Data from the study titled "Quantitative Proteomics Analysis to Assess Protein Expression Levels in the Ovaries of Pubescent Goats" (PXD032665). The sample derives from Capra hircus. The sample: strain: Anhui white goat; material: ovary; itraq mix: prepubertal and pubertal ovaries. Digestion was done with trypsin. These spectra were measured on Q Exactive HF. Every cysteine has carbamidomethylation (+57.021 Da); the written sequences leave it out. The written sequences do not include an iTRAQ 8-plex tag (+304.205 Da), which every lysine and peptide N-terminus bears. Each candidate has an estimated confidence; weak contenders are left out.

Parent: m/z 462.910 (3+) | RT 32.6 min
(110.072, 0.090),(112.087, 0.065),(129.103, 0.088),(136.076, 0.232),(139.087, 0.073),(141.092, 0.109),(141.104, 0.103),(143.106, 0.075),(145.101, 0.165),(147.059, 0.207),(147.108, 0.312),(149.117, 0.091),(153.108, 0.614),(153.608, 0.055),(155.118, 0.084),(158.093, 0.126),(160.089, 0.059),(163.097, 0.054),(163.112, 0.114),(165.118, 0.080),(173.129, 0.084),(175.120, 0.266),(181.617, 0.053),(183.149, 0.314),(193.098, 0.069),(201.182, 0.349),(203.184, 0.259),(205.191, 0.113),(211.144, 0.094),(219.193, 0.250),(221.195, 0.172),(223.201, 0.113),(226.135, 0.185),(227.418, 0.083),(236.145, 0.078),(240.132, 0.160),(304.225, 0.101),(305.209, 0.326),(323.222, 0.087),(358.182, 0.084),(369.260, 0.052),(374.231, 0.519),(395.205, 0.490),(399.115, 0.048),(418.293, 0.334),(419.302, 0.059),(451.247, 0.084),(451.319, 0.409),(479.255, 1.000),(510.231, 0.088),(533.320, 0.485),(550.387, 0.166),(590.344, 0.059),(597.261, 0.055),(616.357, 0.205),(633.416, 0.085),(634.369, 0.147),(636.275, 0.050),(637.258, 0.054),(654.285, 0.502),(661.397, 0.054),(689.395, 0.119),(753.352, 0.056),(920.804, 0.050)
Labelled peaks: 175.120 is y1 +R, 395.205 is y3 +GY, 510.231 is y4 +D, 597.261 is y5 +S, 654.285 is y6 +G, 753.352 is y7 +V, 418.293 is b1 +L, 533.320 is b2 +D, 634.369 is b3 +T, 158.093 is y1-NH3, 636.275 is y6-H2O, 637.258 is y6-NH3, 616.357 is b3-H2O, 112.087 is imm. R-NH3, 136.076 is imm. Y
Candidate: LDTVGSDGYR, 0.99
PTMs: only the fixed ones
Elemental formula: C52[13C]7H95N16[15N]O21
Calculated mass: 1385.7094 Da
Explained intensity: 28%
Bonds covered: 8 of 9
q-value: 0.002
Precursor neutral mass: 1385.708 Da